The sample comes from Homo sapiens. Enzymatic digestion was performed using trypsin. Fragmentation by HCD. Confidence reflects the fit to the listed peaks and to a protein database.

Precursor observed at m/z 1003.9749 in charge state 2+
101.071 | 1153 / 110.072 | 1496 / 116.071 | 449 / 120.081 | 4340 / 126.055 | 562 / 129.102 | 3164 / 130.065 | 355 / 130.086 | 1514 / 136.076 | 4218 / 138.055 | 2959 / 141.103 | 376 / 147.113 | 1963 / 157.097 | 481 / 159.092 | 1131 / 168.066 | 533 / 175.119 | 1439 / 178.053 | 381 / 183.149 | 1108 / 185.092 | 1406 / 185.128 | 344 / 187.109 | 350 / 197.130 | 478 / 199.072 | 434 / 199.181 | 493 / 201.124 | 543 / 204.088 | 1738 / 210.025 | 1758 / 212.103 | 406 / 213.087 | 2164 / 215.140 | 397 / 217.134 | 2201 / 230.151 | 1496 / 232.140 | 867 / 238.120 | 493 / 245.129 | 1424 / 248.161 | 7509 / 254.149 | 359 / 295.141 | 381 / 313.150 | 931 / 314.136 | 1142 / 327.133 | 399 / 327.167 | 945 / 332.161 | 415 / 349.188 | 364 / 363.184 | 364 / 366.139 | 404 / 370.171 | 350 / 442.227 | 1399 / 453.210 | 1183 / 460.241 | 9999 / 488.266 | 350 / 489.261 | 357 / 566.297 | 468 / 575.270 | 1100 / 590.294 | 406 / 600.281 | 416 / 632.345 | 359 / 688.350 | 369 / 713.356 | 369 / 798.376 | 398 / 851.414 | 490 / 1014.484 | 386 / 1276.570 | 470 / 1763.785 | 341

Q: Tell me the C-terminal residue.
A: It is lysine (K).

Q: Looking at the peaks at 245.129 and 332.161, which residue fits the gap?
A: Measured gap 87.032 versus residue mass 87.032: a match to serine (S).

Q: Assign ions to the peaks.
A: 147.11: y1, 248.16: y2, 363.18: y3, 460.24: y4, 575.27: y5, 688.35: y6, 851.41: y7, 1014.48: y8, 1276.57: y10, 245.13: b2, 332.16: b3, 129.10: y1-H2O, 130.09: y1-NH3, 230.15: y2-H2O, 442.23: y4-H2O, 600.28: b6-H2O, 713.36: b7-H2O, 217.13: a2, 157.10: internal PS-CO, 185.09: internal PS, 197.13: internal TI-H2O, 213.09: internal DP, 215.14: internal TI, 295.14: internal PSQ-H2O, 313.15: internal PSQ, 314.14: internal PDT, 327.13: internal YY, 370.17: internal PSQG, 101.07: imm. Q, 120.08: imm. F, 136.08: imm. Y

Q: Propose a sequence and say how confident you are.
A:
* FPSQGTIFDYYIDPDTK, 99%